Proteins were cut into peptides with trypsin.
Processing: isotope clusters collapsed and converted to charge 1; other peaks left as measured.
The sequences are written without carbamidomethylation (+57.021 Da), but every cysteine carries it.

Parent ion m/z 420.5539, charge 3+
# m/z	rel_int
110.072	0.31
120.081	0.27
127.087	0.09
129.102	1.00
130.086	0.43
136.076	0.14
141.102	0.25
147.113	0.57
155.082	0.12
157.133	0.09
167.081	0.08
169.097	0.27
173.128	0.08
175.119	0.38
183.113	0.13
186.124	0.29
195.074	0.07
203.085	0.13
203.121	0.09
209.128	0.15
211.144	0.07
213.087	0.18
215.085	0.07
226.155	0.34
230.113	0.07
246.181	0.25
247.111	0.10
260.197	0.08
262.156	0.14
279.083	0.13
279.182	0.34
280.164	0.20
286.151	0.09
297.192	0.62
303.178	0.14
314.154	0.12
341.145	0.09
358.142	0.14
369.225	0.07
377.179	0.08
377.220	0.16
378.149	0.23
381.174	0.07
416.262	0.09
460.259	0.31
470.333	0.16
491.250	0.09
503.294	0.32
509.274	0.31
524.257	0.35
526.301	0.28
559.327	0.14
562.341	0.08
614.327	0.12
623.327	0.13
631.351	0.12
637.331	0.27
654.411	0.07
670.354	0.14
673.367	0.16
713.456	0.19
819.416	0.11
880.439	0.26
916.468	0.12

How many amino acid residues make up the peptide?
11 residues in total.

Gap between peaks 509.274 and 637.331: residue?
The step is 128.057; glutamine (Q) has residue mass 128.059 and matches it.

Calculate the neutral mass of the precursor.
Taking the proton mass 1.00728 off the m/z and then multiplying by 3 gives 1258.640 Da.

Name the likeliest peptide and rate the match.
KPAPDQVM(ox)MVK
Reliability: 90%
Competing matches: KPAPDQVMM(ox)VK, 10%

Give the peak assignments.
| m/z | ion |
|---|---|
| 129.102 | y(1)-H2O |
| 130.086 | y(1)-NH3 |
| 147.113 | y(1) |
| 209.128 | b(2)-NH3 |
| 226.155 | b(2) |
| 246.181 | y(2) |
| 279.182 | b(3)-H2O |
| 280.164 | b(3)-NH3 |
| 297.192 | b(3) |
| 341.145 | int(PDQ) |
| 377.220 | y(3) |
| 378.149 | int(VM(ox)M) |
| 381.174 | int(PAPD) |
| 460.259 | y(4)-CH4SO |
| 509.274 | b(5) |
| 524.257 | y(4) |
| 559.327 | y(5)-CH4SO |
| 623.327 | y(5) |
| 637.331 | b(6) |

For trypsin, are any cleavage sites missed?
Zero.